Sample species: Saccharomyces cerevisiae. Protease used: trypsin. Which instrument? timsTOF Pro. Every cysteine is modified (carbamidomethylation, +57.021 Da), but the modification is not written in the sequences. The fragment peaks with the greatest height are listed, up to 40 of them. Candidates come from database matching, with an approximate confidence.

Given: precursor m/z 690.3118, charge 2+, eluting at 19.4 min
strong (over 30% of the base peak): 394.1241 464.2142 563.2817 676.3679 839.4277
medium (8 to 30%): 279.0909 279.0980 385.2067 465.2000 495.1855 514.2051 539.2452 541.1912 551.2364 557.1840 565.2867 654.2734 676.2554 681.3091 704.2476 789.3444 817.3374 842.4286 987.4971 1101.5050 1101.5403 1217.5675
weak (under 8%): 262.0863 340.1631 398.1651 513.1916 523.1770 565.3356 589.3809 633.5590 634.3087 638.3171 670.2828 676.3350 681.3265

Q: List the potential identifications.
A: YDDFYIVMGEK - near certain

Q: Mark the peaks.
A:
m/z 676.3679: y6
m/z 839.4277: y7
m/z 464.2142: y4
m/z 394.1241: b3
m/z 563.2817: y5
m/z 676.2554: a5
m/z 541.1912: b4
m/z 704.2476: b5
m/z 279.0980: b2
m/z 539.2452: internal DFYI
m/z 817.3374: b6
m/z 1101.5403: y9
m/z 681.3091: parent-H2O²⁺
m/z 789.3444: a6
m/z 523.1770: b4-H2O

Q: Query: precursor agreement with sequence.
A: Calculation gives m/z 690.3130, hence an error of -1.8 ppm.